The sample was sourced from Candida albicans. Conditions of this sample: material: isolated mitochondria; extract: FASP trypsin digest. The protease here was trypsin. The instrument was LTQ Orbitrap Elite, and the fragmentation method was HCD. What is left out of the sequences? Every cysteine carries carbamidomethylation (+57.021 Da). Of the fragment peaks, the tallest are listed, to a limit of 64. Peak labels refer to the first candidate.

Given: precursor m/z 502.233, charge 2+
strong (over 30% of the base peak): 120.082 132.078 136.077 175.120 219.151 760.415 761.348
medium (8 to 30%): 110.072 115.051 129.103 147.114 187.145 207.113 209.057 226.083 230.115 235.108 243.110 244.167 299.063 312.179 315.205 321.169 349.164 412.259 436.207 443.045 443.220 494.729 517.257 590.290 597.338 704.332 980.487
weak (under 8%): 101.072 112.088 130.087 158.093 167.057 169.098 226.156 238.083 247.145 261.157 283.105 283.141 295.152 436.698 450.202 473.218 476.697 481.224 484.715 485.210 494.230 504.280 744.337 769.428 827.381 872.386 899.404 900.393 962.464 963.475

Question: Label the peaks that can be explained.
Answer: y(1) +R at 175.120, y(2) +H at 312.179, y(3) +M at 443.220, y(4) +F at 590.290, y(5) +N at 704.332, y(6) +G at 761.348, b(2) +NQ at 243.110, y(1)-17 at 158.093, y(2)-17 at 295.152, y(7)-17 at 872.386, y(7)-17(2+) at 436.698, b(2)-17 at 226.083, b(3)-17 at 283.105, immonium Q at 101.072, immonium H at 110.072, immonium R-17 at 112.088, immonium F at 120.082

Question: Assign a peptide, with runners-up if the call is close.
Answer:
  NQGNFMHR - 0.99

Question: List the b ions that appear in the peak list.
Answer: b2.

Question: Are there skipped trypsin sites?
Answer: No missed sites.